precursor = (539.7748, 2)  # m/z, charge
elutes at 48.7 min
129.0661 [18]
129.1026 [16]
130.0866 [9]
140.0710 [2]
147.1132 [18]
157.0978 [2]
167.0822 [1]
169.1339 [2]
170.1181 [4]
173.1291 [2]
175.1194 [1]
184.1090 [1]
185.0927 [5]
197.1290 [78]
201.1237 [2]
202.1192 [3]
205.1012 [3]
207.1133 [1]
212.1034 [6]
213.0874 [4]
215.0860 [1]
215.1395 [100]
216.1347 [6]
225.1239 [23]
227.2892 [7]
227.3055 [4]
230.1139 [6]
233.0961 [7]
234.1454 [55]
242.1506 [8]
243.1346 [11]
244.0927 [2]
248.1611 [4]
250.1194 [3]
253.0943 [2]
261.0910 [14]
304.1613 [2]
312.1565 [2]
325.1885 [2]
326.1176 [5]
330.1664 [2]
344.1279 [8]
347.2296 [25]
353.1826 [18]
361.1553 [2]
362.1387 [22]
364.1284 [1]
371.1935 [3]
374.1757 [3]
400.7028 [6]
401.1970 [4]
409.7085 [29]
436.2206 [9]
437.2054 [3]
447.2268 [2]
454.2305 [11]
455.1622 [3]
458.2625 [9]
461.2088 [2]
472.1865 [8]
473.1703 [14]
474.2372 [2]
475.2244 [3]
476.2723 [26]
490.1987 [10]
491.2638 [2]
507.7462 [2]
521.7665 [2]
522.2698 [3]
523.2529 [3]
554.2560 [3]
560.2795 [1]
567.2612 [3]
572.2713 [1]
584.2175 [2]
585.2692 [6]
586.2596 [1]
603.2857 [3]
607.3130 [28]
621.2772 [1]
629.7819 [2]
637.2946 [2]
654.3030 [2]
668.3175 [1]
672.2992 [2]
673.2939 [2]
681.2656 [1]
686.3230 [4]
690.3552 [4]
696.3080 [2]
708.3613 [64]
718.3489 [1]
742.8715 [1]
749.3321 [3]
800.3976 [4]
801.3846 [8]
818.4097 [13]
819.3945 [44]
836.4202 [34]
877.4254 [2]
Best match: EIQTMEISK
How sure: high
Lower-ranked matches: none in contention
Share of listed intensity explained: 72%
Backbone bonds with an ion: 7 of 8
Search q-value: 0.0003
Order not shown by the fragments: E1-I2
Fragment matches: y(1)-H2O = 129.1026, y(1)-NH3 = 130.0866, y(1) = 147.1132, int(IS-CO) = 173.1291, int(IS) = 201.1237, int(QT-CO) = 202.1192, int(TM-CO) = 205.1012, int(QT-H2O) = 212.1034, int(TM-H2O) = 215.0860, a(2) = 215.1395, y(2)-H2O = 216.1347, b(2)-H2O = 225.1239, int(QT) = 230.1139, int(TM) = 233.0961, y(2) = 234.1454, int(IQ) = 242.1506, b(2) = 243.1346, int(ME) = 261.0910, y(5)++ = 304.1613, int(EIS-H2O) = 312.1565, int(EIS) = 330.1664, int(TME-H2O) = 344.1279, y(3) = 347.2296, b(3)-H2O = 353.1826, int(QTM) = 361.1553, int(TME) = 362.1387, b(3) = 371.1935, int(MEI) = 374.1757, y(7)-H2O++ = 409.7085, b(4)-H2O = 454.2305, y(4)-H2O = 458.2625, int(MEIS) = 461.2088, int(IQTM) = 474.2372, int(TMEI) = 475.2244, y(4) = 476.2723, int(QTME) = 490.1987, b(5)-H2O = 585.2692, b(5)-NH3 = 586.2596, b(5) = 603.2857, y(5) = 607.3130, y(6)-H2O = 690.3552, y(6) = 708.3613, y(7)-H2O = 818.4097, y(7)-NH3 = 819.3945, y(7) = 836.4202

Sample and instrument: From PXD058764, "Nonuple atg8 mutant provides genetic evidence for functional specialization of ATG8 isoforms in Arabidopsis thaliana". The sample comes from Arabidopsis thaliana. Conditions of this sample: strain: Col-0; material: seedlings, 7-day-old; extract: streptavidin pull-down of biotinylated proteins, on-bead trypsin digest. The proteins had been digested by trypsin. Acquired on Orbitrap Exploris 480 with HCD.